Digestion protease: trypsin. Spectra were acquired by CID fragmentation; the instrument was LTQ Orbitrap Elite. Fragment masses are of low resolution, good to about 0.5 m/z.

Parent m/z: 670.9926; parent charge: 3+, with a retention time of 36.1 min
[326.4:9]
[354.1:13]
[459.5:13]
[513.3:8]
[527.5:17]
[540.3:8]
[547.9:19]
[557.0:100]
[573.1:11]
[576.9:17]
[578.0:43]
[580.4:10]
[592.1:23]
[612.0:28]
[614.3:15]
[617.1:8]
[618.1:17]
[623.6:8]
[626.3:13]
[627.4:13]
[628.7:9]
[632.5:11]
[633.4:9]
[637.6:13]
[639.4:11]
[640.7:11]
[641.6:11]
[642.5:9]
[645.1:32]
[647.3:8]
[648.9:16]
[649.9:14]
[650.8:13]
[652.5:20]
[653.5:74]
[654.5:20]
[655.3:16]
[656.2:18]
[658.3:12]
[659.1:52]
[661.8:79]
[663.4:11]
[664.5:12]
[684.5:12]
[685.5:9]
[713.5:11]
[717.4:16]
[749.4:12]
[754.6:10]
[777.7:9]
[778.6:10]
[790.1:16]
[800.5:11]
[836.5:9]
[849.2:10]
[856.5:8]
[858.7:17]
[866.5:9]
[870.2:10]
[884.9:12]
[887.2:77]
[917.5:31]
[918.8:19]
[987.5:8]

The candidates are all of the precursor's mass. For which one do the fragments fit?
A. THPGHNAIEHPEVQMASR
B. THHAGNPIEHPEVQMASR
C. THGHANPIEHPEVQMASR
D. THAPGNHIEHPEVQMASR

Answer C: THGHANPIEHPEVQMASR. The matched b and y ions number 9 for A, 10 for B, 12 for C and 10 for D.

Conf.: confident
Fragment ions: 917.5 = y8, 648.9 = y11^2, 790.1 = y14^2, 887.2 = y16^2, 618.1 = b6, 547.9 = b10^2, 918.8 = b17^2, 592.1 = y5 or y10^2